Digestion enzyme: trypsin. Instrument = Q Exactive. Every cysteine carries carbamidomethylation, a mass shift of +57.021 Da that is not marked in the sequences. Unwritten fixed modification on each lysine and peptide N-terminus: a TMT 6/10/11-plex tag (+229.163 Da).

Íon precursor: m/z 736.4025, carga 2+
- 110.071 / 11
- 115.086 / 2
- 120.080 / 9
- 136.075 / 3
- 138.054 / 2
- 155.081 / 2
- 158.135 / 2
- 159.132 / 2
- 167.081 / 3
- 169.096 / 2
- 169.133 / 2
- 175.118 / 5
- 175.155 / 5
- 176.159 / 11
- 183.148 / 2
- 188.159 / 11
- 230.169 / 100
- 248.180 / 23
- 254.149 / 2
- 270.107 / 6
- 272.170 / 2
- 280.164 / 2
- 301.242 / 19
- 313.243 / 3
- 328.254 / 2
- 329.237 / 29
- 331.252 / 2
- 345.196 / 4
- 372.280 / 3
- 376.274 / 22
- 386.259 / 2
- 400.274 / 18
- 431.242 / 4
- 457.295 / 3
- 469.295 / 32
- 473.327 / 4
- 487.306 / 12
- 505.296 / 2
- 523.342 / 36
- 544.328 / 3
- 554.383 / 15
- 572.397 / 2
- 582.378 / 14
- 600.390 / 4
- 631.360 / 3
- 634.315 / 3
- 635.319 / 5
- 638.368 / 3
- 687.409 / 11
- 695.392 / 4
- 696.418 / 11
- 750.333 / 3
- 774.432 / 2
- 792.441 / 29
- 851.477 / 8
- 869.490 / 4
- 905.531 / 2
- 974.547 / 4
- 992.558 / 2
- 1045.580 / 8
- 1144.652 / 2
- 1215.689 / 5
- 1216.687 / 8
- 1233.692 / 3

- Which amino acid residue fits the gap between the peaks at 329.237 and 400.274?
  Difference 71.037, in line with alanine (A) (residue mass 71.037).

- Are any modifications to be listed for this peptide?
  Yes. The peptide carries the following: phosphorylation on S3.

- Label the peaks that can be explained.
  y1 376.274; y2 523.342; y3 638.368; y4 695.392; y5 792.441; y6 905.531; b1 329.237; b2 400.274; y5-H2O 774.432; y7-H3PO4 974.547; y8-H3PO4 1045.580; b3-H3PO4 469.295; b4-H3PO4 582.378; b7-H3PO4 851.477; a1 301.242; a2 372.280; parent-H3PO4++ 687.409; int(PG) 155.081; int(PGD) 270.107; immonium F 120.080; whole tag 230.169

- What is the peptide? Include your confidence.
  VAS[+79.9663]LPGDFK 0.99